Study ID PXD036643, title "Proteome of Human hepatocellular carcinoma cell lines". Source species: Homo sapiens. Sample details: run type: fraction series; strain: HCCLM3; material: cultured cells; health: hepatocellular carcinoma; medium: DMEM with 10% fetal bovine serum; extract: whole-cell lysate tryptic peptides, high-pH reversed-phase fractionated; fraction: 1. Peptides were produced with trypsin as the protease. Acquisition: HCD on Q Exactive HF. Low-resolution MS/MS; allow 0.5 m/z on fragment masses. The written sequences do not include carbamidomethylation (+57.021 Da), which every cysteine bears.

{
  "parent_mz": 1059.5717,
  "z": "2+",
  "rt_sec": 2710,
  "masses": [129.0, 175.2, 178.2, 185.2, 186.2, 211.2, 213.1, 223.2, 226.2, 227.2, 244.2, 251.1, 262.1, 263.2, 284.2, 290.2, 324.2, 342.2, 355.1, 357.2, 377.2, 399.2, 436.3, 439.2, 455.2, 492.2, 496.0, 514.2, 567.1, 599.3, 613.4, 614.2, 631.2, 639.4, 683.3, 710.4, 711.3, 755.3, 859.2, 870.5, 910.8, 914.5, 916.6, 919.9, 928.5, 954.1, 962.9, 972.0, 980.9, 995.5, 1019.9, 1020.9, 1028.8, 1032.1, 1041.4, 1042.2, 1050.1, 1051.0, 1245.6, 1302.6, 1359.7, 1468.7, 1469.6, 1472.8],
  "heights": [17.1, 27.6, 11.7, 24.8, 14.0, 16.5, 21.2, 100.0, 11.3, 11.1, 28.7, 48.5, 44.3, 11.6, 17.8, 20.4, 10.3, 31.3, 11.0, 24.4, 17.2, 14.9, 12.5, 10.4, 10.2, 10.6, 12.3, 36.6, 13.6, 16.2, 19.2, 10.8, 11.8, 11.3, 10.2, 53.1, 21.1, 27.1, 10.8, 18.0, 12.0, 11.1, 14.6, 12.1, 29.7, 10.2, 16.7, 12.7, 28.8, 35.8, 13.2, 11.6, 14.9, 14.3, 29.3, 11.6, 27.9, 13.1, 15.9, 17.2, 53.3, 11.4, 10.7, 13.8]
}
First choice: HIGKPLLGGPFSLTTHTGER (99%)
Chemical formula: C95H152N28O27
Calculated monoisotopic mass: 2117.1382 Da
Matched intensity: 31%
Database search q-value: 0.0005
Source protein: Protein SCO1 homolog, mitochondrial (SCO1, O75880)
Precursor neutral mass: 2117.129 Da
Order not fixed by the main ion series: H1-I2, G3-K4, P5-L6, P10-S12, L13-T14, H16-E19
Matched peaks:
175.2 → y1
223.2 → a2
251.1 → b2
290.2 → b3-H2O
436.3 → b4
599.3 → y5
683.3 → y6-NH3
710.4 → b14²⁺
914.5 → y8
1245.6 → y11
1302.6 → y12
1359.7 → y13
1472.8 → y14